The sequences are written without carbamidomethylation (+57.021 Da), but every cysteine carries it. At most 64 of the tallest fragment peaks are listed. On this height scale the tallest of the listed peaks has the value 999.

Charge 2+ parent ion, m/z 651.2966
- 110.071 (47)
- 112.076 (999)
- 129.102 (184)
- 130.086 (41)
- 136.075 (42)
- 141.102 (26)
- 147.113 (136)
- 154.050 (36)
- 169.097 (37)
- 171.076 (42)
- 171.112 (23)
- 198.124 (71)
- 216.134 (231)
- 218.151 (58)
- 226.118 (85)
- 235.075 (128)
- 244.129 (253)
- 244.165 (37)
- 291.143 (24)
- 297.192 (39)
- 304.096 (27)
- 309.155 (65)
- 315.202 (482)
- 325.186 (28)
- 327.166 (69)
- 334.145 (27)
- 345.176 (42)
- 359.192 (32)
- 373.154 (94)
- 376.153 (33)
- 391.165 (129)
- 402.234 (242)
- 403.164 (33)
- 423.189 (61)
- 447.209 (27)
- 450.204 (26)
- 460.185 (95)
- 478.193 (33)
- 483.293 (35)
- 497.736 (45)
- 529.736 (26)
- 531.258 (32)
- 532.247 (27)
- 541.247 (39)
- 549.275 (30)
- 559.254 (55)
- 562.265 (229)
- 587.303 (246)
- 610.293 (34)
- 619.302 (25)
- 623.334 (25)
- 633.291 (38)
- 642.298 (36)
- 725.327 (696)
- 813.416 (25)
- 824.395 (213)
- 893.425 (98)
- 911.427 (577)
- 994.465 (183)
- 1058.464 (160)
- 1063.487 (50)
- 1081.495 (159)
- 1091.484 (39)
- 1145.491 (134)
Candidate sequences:
1) K[Formyl]SM[Oxidation]SVYCSPAK, high
Chemical formula: C54H88N14O19S2 | Mass error: -0.4 ppm | Intensity explained: 69% | Bond coverage: 10 of 10 | Precursor neutral mass: 1300.579 Da
Matched peaks:
- 110.071 (47) [unknown]
- 112.076 (999) [unknown]
- 129.102 (184) [a1]
- 130.086 (41) [y1-NH3]
- 136.075 (42) [immonium Y]
- 141.102 (26) [PA-CO internal]
- 147.113 (136) [y1]
- 154.050 (36) [unknown]
- 169.097 (37) [PA internal]
- 171.076 (42) [unknown]
- 171.112 (23) [unknown]
- 198.124 (71) [unknown]
- 216.134 (231) [a2]
- 218.151 (58) [y2]
- 226.118 (85) [b2-H2O]
- 235.075 (128) [SM[Oxidation] internal]
- 244.129 (253) [b2]
- 244.165 (37) [unknown]
- 291.143 (24) [unknown]
- 297.192 (39) [y3-H2O]
- 304.096 (27) [unknown]
- 309.155 (65) [unknown]
- 315.202 (482) [y3]
- 325.186 (28) [unknown]
- 327.166 (69) [b3-CH4SO]
- 334.145 (27) [M[Oxidation]SV internal]
- 345.176 (42) [unknown]
- 359.192 (32) [unknown]
- 373.154 (94) [b3-H2O]
- 376.153 (33) [unknown]
- 391.165 (129) [b3]
- 402.234 (242) [y4]
- 403.164 (33) [unknown]
- 423.189 (61) [unknown]
- 447.209 (27) [y8-H2O²⁺]
- 450.204 (26) [a4]
- 460.185 (95) [b4-H2O]
- 478.193 (33) [b4]
- 483.293 (35) [unknown]
- 497.736 (45) [y9-CH4SO²⁺]
- 529.736 (26) [y9²⁺]
- 531.258 (32) [unknown]
- 532.247 (27) [unknown]
- 541.247 (39) [unknown]
- 549.275 (30) [unknown]
- 559.254 (55) [b5-H2O]
- 562.265 (229) [y5]
- 587.303 (246) [unknown]
- 610.293 (34) [unknown]
- 619.302 (25) [unknown]
- 623.334 (25) [unknown]
- 633.291 (38) [unknown]
- 642.298 (36) [unknown]
- 725.327 (696) [y6]
- 813.416 (25) [unknown]
- 824.395 (213) [y7]
- 893.425 (98) [y8-H2O]
- 911.427 (577) [y8]
- 994.465 (183) [y9-CH4SO]
- 1058.464 (160) [y9]
- 1063.487 (50) [unknown]
- 1081.495 (159) [y10-CH4SO]
- 1091.484 (39) [b10-CH4SO]
- 1145.491 (134) [y10]

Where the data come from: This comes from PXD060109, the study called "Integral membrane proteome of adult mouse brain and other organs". This sample is of Mus musculus origin. Sample conditions: genotype: wild type; material: skeletal muscle; extract: integral membrane fraction (carbonate-extracted); time: adult. The protein sample was treated with trypsin for digestion.